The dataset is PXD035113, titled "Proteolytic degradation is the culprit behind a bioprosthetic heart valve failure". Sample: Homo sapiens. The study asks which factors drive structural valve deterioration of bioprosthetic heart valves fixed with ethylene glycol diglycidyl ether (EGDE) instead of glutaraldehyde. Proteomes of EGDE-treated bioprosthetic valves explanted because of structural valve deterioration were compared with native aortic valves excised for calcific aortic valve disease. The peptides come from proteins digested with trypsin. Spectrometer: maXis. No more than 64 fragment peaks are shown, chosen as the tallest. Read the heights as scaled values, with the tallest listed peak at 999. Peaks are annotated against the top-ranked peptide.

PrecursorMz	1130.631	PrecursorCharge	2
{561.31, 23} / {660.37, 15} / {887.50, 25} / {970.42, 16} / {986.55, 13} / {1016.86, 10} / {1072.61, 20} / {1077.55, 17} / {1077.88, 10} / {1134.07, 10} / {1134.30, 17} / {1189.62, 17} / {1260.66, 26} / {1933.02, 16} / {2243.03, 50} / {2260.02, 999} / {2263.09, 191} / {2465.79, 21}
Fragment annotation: 561.31 [b5]; 660.37 [b6]; 887.50 [b8]; 1189.62 [y11]; 1260.66 [y12]
Suggested sequence: [Carbamyl]-VFSLAVNLIAIDSQVLC[Carbamidomethyl]GAVK
Probability: 0.35